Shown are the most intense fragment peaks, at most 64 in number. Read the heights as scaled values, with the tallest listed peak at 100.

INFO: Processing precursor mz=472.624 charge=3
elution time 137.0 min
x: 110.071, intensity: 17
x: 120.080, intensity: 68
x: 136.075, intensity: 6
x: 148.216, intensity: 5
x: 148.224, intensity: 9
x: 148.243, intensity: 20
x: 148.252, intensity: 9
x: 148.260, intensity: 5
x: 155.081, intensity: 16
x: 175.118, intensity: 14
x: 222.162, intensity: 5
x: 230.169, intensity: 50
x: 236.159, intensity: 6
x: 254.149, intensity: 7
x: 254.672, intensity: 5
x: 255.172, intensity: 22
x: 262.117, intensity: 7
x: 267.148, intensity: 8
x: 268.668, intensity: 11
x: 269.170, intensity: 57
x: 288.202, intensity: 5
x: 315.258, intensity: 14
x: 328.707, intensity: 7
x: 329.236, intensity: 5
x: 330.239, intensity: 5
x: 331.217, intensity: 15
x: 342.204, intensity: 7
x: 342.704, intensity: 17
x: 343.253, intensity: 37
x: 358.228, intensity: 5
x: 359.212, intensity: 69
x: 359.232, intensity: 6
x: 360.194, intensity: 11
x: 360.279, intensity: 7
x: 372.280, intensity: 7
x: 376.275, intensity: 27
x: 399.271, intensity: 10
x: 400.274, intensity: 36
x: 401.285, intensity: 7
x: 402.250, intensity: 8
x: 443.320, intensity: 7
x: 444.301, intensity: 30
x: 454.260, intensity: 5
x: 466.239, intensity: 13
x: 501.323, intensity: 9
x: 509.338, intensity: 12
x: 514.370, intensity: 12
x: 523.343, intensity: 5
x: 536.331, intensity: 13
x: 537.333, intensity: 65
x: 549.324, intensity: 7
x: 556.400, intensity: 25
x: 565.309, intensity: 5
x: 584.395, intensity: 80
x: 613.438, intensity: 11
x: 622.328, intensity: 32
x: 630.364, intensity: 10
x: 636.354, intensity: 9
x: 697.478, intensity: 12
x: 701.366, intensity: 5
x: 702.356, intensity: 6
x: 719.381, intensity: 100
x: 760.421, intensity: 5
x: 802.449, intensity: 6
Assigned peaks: 175.118 y1; 466.239 y4; 565.309 y5; 622.328 y6; 719.381 y7; 360.194 y7++; 343.253 b1; 584.395 b3; 697.478 b4; 701.366 y7-H2O; 702.356 y7-NH3; 315.258 a1; 443.320 a2; 556.400 a3; 254.149 internal PGV; 120.080 Imm-F; 230.169 tag ion
Best candidate: [+229.1629]-LQLIPGVSGFR (prob. 0.99)
Calculated mass: 1414.8499 Da; Matched intensity: 43%; Bond coverage: 7 of 10; Residues the ladder does not order: Q2-L3, S8-F10

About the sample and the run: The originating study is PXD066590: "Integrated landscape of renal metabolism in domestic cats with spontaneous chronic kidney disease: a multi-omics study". The specimen is from Felis catus. Sample details: material: kidney cortex. The enzyme used for digestion was trypsin. Data were collected on Orbitrap Fusion Lumos.